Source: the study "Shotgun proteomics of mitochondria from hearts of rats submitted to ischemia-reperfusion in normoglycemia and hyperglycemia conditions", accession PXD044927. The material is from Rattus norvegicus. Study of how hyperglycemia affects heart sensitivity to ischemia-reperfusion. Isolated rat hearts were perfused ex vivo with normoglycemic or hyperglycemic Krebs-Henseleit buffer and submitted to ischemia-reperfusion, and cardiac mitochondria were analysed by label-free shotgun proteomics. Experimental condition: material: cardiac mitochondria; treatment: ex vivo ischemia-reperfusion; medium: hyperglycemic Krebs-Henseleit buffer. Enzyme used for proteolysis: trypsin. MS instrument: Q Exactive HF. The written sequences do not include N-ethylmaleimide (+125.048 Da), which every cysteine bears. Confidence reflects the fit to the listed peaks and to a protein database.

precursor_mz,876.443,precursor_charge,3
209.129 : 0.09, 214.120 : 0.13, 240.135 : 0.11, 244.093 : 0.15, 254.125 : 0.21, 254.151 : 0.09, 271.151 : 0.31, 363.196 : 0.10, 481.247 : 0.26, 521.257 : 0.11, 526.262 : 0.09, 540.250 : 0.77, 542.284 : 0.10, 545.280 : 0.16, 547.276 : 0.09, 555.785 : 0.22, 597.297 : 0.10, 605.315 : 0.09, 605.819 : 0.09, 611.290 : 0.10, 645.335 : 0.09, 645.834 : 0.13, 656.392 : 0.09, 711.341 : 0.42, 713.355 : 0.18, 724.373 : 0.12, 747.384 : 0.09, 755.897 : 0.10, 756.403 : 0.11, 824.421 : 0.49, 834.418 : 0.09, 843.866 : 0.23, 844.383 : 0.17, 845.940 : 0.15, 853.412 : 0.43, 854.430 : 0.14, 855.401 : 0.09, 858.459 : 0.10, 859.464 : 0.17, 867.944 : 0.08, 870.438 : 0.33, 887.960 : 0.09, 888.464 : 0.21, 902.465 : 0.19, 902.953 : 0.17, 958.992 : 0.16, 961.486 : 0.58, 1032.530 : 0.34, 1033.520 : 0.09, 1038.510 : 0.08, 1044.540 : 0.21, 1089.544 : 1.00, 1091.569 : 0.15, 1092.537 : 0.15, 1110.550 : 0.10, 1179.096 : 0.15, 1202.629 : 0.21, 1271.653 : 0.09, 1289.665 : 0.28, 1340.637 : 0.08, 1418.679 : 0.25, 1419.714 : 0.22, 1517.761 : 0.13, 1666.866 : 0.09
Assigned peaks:
m/z 363.20: y3
m/z 526.26: y4
m/z 597.30: y5
m/z 711.34: y6
m/z 824.42: y7
m/z 961.49: y8
m/z 481.25: y8++
m/z 1032.53: y9
m/z 1089.54: y10
m/z 545.28: y10++
m/z 1202.63: y11
m/z 1289.67: y12
m/z 645.34: y12++
m/z 1418.68: y13
m/z 1517.76: y14
m/z 887.96: y16++
m/z 1044.54: y19++
m/z 1179.10: y22++
m/z 271.15: b2
m/z 540.25: b5
m/z 611.29: b6
m/z 724.37: b7
m/z 853.41: b8
m/z 1110.55: b10
m/z 555.79: b10++
m/z 605.32: b11++
m/z 713.36: b13++
m/z 1666.87: b16
m/z 902.47: b17++
m/z 958.99: b18++
m/z 1271.65: y12-H2O
m/z 254.13: b2-NH3
m/z 1092.54: b10-H2O
m/z 547.28: b10-NH3++
m/z 870.44: p-H2O+++
m/z 244.09: internal-GN(+0.98)A
m/z 605.82: b11++ iso1
m/z 645.83: y12++ iso1
Candidates:
1) NRPGN(+0.98)ALEKEVESIGAHLNAYSTR | very strong
Mods: deamidation on N5
Theoretical neutral mass: 2626.3099 Da
Cleavages seen: 17 of 23
Measured neutral mass: 2626.307 Da